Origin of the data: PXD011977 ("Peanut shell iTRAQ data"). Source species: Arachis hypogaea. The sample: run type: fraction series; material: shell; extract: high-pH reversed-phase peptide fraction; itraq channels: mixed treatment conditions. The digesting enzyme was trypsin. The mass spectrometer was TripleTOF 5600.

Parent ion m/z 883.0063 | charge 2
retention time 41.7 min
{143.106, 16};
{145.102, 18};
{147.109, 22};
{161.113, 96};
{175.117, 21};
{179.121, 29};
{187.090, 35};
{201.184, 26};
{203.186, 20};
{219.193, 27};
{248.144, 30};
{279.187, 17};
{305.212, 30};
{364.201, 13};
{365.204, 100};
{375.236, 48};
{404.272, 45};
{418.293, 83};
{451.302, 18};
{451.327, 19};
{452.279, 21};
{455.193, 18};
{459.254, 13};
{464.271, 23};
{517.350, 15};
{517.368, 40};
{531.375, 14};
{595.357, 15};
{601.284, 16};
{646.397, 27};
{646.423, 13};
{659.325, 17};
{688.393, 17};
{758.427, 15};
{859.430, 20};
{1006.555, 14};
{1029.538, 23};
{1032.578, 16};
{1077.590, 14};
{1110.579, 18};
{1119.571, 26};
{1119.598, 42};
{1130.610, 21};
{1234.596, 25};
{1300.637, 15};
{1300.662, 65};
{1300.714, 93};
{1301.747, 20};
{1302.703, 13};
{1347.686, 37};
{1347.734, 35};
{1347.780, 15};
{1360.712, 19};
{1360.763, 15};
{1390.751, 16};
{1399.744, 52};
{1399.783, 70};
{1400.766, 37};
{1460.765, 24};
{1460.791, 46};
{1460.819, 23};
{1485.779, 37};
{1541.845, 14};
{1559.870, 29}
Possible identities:
  [iTRAQ8plex]-LLDSASSVVVDTVR (prob. 0.99)
PTMs: an iTRAQ 8-plex tag on the N-terminus
Theoretical neutral mass: 1763.9936 Da
Share of listed intensity explained: 21%
Bond coverage: 7 of 13
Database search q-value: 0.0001
Observed mass: 1763.998 Da
Order taken from the database: A5-V8, V9-D11, T12-V13
Matched peaks:
y1 175.117
y3 375.236
y6 688.393
y10 1032.578
y11 1119.598
y12 1234.596
y13 1347.734
b1 418.293
b2 531.375
b3 646.397
b8 1077.590
b11 1390.751
intact tag 305.212